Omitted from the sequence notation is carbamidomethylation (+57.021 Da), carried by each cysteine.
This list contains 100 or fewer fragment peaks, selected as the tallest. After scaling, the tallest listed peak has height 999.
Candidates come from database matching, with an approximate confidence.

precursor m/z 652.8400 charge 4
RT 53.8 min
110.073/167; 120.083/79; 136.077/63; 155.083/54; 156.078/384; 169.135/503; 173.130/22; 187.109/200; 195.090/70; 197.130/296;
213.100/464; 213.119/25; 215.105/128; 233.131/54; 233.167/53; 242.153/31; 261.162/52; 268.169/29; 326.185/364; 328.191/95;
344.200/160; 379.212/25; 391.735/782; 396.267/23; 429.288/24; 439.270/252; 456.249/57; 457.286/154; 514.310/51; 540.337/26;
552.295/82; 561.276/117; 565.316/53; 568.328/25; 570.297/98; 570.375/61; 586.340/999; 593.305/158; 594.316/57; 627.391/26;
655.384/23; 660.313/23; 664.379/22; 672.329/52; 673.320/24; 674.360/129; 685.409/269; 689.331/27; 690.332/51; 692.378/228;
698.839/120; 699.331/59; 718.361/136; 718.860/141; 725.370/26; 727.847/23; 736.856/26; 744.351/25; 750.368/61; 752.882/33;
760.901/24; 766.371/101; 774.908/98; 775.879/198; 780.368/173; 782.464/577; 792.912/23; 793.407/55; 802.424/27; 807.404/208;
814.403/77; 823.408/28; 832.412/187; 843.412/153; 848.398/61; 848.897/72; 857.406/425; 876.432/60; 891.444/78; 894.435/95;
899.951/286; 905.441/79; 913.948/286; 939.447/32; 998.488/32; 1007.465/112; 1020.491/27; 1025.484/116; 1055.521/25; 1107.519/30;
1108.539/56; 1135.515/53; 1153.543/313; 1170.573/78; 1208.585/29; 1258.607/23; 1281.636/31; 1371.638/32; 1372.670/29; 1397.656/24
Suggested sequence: DVLQHVDSMQKDYPGLPVFLLGH
Confidence: near certain
Chemical formula: C119H182N30O34S
Monoisotopic mass: 2607.3155 Da
Mass error: +5.9 ppm
Source protein: Monoglyceride lipase (MGLL, Q99685)
Protein positions: 99-121
Protein's organism: Homo sapiens
Residues whose order the peaks leave open: D1-V2, P14-G15
Assigned peaks:
mz,ion
586.34,y5
391.74,y7++
782.46,y7
169.14,internal PV-CO
213.10,y2
857.41,b15++
156.08,y1
326.19,y3
1153.54,b10
197.13,internal PV
913.95,b16++
685.41,y6
439.27,y4
692.38,b6
807.40,b7
187.11,a2
780.37,b13++
110.07,imm H
344.20,internal PVF
593.31,b5
457.29,internal LPVF
215.11,b2
698.84,b12++
1025.48,b9
1007.47,b9-H2O
894.44,b8
328.19,b3
120.08,imm F
905.44,b16-NH3++
848.90,b15-NH3++
195.09,y2-H2O
136.08,imm Y
848.40,b15-H2O++
876.43,b8-H2O
456.25,b4
155.08,internal PG
233.17,internal FL-CO
565.32,a5
261.16,internal FL
1281.64,b11
242.15,internal LQ
268.17,internal PGL
627.39,internal PVFLLG
379.21,internal LQH
664.38,a6

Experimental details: organism=Homo sapiens. The method of fragmentation was HCD.